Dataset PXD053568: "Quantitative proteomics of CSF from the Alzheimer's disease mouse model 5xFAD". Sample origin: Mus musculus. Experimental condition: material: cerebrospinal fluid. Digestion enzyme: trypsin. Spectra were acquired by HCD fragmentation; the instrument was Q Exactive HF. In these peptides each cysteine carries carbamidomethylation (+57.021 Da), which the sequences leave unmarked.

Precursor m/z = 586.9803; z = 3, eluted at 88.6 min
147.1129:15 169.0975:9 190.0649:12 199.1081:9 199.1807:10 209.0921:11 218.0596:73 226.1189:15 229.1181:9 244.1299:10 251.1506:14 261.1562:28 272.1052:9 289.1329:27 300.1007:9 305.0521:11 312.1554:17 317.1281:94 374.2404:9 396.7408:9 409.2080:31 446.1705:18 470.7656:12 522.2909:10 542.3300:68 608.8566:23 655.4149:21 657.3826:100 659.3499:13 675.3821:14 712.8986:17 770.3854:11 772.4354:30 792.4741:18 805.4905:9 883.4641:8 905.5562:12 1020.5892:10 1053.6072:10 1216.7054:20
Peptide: CGVEPPVDIHLPALNK
Estimated confidence: 0.99
PTMs: only the fixed ones
Chemical formula: C78H127N21O23S
Theoretical neutral mass: 1757.9134 Da
Mass error: +3.2 ppm
Bonds covered: 12 of 15
Organism: Mus musculus
Neutral mass: 1757.919 Da
Interpreted peaks: 147.1129 y1 +K; 261.1562 y2 +N; 374.2404 y3 +L; 542.3300 y5 +PA; 655.4149 y6 +L; 792.4741 y7 +H; 396.7408 y7^2; 905.5562 y8 +I; 1020.5892 y9 +D; 1216.7054 y11 +PV; 608.8566 y11^2; 657.3826 y12^2 +P; 218.0596 b2 +CG; 317.1281 b3 +V; 446.1705 b4 +E; 244.1299 y2-NH3; 712.8986 y13-H2O^2; 190.0649 a2; 289.1329 a3; 169.0975 internal PA; 229.1181 internal VE; 251.1506 internal IH; 312.1554 internal PVD; 409.2080 internal PPVD; 522.2909 internal PPVDI; 659.3499 internal PPVDIH; 675.3821 internal PVDIHL